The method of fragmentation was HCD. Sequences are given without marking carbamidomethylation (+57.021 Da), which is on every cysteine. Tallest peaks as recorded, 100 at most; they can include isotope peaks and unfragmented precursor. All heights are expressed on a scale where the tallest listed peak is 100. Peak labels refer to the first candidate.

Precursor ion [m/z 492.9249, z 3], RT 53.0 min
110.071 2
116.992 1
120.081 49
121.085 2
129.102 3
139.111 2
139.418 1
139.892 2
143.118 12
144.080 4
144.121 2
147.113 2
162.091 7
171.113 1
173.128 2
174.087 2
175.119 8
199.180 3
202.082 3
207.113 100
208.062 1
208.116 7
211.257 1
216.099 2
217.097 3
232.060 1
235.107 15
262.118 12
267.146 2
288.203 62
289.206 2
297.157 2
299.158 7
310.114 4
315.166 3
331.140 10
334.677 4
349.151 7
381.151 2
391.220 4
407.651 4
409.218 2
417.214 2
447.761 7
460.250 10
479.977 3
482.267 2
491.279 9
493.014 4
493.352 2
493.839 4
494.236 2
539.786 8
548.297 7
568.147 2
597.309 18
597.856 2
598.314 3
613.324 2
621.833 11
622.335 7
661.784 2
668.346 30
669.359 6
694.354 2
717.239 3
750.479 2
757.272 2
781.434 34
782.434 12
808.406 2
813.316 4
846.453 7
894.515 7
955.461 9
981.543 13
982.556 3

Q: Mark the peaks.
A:
175.119 y_1 +R
288.203 y_2 +L
460.250 y_4 +GD
597.309 y_5 +H
299.158 y_5(2+)
668.346 y_6 +A
334.677 y_6(2+)
781.434 y_7 +L
391.220 y_7(2+)
894.515 y_8 +I
447.761 y_8(2+)
981.543 y_9 +S
491.279 y_9(2+)
548.297 y_10(2+) +N
621.833 y_11(2+) +F
235.107 b_2 +SF
482.267 y_9-H2O(2+)
539.786 y_10-NH3(2+)
613.324 y_11-NH3(2+)
217.097 b_2-H2O
207.113 a_2
174.087 int(NS-CO)
202.082 int(NS)
262.118 int(FN)
297.157 int(NSI-H2O)
310.114 int(HGD)
315.166 int(NSI)
331.140 int(FNS-H2O)
349.151 int(FNS)
381.151 int(AHGD)
110.071 imm(H)
120.081 imm(F)
121.085 imm(F) isotope
208.116 a_2 isotope
289.206 y_2 isotope
598.314 y_5 isotope
622.335 y_11(2+) isotope
782.434 y_7 isotope

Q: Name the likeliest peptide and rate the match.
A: SFFNSILAHGDLR (confident)

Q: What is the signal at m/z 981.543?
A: m/z: 981.543 | Ion: y_9 | Description: the last 9 residues (SILAHGDLR), charge 1+